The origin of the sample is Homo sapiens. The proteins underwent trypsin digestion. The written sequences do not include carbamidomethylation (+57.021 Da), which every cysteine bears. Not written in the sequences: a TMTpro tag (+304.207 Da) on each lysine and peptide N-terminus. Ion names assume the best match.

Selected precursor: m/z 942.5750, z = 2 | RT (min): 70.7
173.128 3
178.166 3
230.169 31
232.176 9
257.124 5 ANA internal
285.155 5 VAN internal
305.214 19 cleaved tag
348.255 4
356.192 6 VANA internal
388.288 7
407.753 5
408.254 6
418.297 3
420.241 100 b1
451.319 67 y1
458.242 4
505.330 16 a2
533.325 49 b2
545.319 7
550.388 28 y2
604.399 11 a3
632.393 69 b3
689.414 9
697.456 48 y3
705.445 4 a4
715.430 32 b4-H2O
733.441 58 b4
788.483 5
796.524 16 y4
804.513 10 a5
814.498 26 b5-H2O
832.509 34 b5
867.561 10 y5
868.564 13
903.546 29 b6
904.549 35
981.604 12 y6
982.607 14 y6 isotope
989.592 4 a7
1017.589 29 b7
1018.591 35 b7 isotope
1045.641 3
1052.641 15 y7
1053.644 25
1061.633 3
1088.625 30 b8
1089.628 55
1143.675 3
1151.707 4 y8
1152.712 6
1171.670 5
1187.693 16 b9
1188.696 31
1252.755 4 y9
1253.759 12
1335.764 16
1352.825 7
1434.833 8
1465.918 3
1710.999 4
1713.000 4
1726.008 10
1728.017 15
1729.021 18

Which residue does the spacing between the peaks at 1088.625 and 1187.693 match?
Delta = 99.068; match: valine (V) (residue mass 99.068).

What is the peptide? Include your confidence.
DIVTVANAVFVK (confident)

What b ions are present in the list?
b1, b2, b3, b4, b5, b6, b7, b8 and b9.